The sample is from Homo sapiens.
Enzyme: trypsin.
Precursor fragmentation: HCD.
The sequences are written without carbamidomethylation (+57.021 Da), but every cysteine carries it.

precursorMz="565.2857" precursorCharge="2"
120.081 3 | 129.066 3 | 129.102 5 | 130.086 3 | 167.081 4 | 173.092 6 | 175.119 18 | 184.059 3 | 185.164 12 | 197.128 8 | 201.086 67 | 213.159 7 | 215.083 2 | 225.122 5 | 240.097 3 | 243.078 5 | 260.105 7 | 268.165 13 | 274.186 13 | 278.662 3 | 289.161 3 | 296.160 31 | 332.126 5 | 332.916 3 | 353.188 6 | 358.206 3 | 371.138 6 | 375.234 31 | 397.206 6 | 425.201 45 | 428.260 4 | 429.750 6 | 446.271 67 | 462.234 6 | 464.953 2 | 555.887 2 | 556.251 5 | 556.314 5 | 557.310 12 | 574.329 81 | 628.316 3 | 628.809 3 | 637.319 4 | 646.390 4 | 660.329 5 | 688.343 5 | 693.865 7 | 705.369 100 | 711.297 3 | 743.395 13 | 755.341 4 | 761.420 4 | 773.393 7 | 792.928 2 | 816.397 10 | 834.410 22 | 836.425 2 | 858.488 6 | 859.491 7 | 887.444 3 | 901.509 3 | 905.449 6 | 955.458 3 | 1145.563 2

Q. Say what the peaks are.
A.
int AT 173.092
y1 175.119
a2 197.128
int AE 201.086
b2 225.122
int MQ 260.105
a3 268.165
y2 274.186
y5-H2O 2+ 278.662
b3 296.160
int AEM 332.126
y6 2+ 353.188
y3-NH3 358.206
y3 375.234
a4 397.206
b4 425.201
y4-H2O 428.260
y4 446.271
y5-H2O 556.314
y5 574.329
y6-NH3 688.343
y6 705.369
b7 755.341
y7-H2O 816.397
y7 834.410
y8-H2O 887.444
y8 905.449
b9 955.458

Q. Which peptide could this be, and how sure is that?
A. (pyro)-QLAEMQATVR
Confidence: 0.99

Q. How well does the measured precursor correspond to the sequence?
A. The m/z calculates to 565.2871, so the error is -2.6 ppm.

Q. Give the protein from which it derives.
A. Centrosomal protein of 83 kDa (CEP83, Q9Y592), residues 255 to 264.

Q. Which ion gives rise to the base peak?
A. m/z 705.369 is identified as y6, representing the last 6 residues (MQATVR), charge 1+.